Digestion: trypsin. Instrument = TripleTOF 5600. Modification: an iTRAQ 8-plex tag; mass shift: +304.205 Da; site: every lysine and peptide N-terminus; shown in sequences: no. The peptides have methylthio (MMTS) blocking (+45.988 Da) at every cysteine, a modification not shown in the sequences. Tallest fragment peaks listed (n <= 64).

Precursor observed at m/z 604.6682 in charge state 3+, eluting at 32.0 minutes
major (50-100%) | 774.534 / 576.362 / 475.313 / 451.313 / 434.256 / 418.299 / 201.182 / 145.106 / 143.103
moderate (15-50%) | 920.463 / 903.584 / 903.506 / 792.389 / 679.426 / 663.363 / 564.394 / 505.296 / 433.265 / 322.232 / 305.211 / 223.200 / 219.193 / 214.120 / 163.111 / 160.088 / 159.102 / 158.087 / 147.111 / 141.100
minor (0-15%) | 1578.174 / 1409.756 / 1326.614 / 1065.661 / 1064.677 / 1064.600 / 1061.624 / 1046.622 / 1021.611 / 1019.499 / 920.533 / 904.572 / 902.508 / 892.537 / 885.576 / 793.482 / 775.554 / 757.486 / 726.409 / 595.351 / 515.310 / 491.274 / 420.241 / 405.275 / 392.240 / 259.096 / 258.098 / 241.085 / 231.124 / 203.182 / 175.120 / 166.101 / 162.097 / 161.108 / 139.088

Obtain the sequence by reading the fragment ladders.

The precursor appears at m/z 604.6682 with charge 3+; its neutral mass is 1810.983 Da.

Starting from water plus a proton (19.018), the y series reads from the C-terminus:
y1 451.313: +432.295 = K(+304.21)
y2 564.394: +113.081 = L/I
y3 679.426: +115.032 = D
y4 793.482: +114.056 = N
y5 892.537: +99.055 = V
Between the last y ion and the whole peptide (MH+): 919.45 = a gap of unknown composition

b series, N-terminal end first, starting from the mass of a proton (1.007):
b1 433.265: +432.258 = Q with the terminal +304.21
b3 663.363: +230.098 = a gap that may be E + T, or M + V (this step gives no order)
b4 792.389: +129.026 = E
b5 920.463: +128.074 = Q

So far the sequence reads Q[230.098 Da]EQVNDLK, with masses in place of the unread parts. Each L may be isoleucine.

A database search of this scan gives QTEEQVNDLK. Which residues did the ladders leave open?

230.098 Da is TE, whose residues add up to 230.090.
Peptide mass: 1810.989 Da (calculated).

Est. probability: 0.99
Peaks accounted for:
intact tag 305.211
a1 405.275
b1 433.265
y1 451.313
y2 564.394
b3 663.363
y3 679.426
b4 792.389
y4 793.482
y5 892.537
b5 920.463